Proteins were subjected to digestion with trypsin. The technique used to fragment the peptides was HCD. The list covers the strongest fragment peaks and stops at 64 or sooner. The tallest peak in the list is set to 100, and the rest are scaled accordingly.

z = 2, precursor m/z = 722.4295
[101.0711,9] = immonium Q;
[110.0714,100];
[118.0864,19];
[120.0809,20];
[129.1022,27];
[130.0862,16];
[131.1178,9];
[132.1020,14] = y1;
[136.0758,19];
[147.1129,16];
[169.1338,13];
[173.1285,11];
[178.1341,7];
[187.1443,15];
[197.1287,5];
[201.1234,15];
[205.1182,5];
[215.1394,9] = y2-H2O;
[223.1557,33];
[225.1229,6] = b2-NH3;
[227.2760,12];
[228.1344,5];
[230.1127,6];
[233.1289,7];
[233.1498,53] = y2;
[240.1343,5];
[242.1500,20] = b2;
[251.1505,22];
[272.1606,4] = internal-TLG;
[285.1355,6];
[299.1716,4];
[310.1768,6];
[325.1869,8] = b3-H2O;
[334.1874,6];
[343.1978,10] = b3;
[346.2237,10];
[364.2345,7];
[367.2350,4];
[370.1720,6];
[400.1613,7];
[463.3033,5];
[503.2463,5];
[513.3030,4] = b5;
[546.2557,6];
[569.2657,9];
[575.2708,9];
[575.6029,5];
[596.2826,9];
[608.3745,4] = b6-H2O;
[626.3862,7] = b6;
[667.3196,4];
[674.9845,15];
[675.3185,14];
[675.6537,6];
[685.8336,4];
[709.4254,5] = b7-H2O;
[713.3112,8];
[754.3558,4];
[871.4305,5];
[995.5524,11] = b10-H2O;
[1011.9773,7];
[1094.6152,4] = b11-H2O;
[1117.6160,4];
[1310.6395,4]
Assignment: LQTLGLTQGTVVTI
ID confidence: 0.90
Elemental formula: C64H114N16O21; Monoisotopic mass: 1442.8344 Da; Explained intensity: 23%; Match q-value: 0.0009; Cleavage: one end was not made by the enzyme